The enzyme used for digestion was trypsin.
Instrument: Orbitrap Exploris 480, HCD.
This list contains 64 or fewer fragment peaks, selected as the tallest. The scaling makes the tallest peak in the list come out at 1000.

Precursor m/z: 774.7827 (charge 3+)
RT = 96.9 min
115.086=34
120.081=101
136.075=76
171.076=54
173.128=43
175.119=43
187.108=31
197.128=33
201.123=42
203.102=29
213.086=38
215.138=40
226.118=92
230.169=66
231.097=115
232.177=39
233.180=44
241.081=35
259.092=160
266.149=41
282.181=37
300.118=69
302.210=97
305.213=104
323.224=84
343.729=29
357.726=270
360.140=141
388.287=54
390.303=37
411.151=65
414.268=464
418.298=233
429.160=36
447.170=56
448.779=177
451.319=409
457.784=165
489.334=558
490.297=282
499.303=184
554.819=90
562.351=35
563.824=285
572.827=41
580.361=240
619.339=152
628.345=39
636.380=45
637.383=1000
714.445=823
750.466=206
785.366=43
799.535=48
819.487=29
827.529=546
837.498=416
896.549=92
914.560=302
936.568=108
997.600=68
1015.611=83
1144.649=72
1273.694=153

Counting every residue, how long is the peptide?
It contains 16 residues.

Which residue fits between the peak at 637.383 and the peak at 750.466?
A residue mass of 113.084, that of leucine or isoleucine (L/I), matches the observed gap of 113.083.

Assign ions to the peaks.
* 451.319 = y1
* 580.361 = y2
* 637.383 = y3
* 750.466 = y4
* 837.498 = y5
* 936.568 = y6
* 418.298 = b1
* 489.334 = b2
* 714.445 = b4
* 827.529 = b5
* 914.560 = b6
* 1015.611 = b7
* 1144.649 = b8
* 1273.694 = b9
* 562.351 = y2-H2O
* 819.487 = y5-H2O
* 896.549 = b6-H2O
* 997.600 = b7-H2O
* 390.303 = a1
* 799.535 = a5
* 173.128 = int. LS-CO
* 187.108 = int. VS
* 201.123 = int. LS
* 203.102 = int. TE-CO
* 213.086 = int. TE-H2O
* 226.118 = int. PQ
* 231.097 = int. TE
* 241.081 = int. EE-H2O
* 259.092 = int. EE
* 360.140 = int. TEE
* 447.170 = int. STEE
* 305.213 = whole tag

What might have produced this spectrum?
[+304.2071]-IAPQLSTEELVSLGEK[+304.2071] (firm, 99%)

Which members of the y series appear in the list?
y1, y2, y3, y4, y5 and y6.

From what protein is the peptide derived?
Afamin (AFM, P43652), residues 438 to 453.